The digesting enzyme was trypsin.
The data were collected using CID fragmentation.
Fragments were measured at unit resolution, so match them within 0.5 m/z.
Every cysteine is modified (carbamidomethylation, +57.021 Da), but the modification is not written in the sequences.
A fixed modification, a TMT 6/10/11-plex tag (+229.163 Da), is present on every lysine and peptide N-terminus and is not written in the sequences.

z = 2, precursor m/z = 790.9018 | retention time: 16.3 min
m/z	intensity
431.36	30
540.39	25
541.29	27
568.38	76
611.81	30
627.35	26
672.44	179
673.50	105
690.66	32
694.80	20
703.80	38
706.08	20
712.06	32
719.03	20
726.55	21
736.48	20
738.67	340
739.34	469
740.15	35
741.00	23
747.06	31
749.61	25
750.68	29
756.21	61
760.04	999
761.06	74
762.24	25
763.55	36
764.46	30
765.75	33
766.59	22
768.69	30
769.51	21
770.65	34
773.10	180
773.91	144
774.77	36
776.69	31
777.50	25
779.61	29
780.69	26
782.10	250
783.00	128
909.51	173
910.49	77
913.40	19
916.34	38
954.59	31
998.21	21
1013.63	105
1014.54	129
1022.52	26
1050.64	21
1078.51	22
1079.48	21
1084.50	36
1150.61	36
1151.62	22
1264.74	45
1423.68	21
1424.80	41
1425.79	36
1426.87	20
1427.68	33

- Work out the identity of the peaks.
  [(672.44, "y6"), (1013.63, "y9 +PED"), (568.38, "b3 +SNH"), (909.51, "b6 +PED"), (1022.52, "b7 +L"), (541.29, "y5-H2O"), (540.39, "a3"), (782.10, "precursor-H2O 2+"), (910.49, "b6 isotope")]

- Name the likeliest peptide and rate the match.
  #1 SNHPEDLQAANR	almost certain, 99%

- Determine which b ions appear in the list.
  b3, b6 and b7.

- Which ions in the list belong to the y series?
  y6 and y9.

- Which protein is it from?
  ADP-ribosylation factor-binding protein GGA2 (GGA2, Q9UJY4), residues 201 to 212.